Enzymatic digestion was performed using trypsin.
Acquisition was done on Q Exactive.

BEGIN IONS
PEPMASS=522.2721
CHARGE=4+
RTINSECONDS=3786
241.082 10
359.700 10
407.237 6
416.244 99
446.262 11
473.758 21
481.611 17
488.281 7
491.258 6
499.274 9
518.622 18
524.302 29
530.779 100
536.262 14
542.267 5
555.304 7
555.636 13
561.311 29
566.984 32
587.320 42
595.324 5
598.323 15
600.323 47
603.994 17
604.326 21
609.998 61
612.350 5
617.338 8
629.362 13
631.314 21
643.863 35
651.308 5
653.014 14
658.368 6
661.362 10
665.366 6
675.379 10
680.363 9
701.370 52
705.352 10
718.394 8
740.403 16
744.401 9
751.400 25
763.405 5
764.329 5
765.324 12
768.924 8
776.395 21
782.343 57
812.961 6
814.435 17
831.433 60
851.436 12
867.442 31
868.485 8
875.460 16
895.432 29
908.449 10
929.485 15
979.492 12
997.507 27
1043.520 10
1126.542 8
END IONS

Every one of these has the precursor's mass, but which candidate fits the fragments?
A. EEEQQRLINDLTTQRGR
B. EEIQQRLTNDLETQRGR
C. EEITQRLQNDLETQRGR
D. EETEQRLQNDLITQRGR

Choice A, EEEQQRLINDLTTQRGR. Matched b and y ions stand at 12 for A, 3 for B, 3 for C and 3 for D.

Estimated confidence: 0.99
Peak labels: 530.779 is y9++ | 416.244 is y7++ | 609.998 is y15+++ | 782.343 is b6-H2O | 701.370 is y6-NH3 | 600.323 is y5-NH3 | 587.320 is y10++ | 643.863 is y11++ | 566.984 is y14+++ | 895.432 is b7-H2O | 524.302 is y13+++ | 473.758 is y8++ | 481.611 is y12+++ | 929.485 is y8-NH3 | 653.014 is y16+++ | 241.082 is b2-H2O | 359.700 is y6++ | 1043.520 is y9-NH3 | 499.274 is y4-NH3 | 718.394 is y6 | 407.237 is y7-H2O++ | 542.267 is int EQQR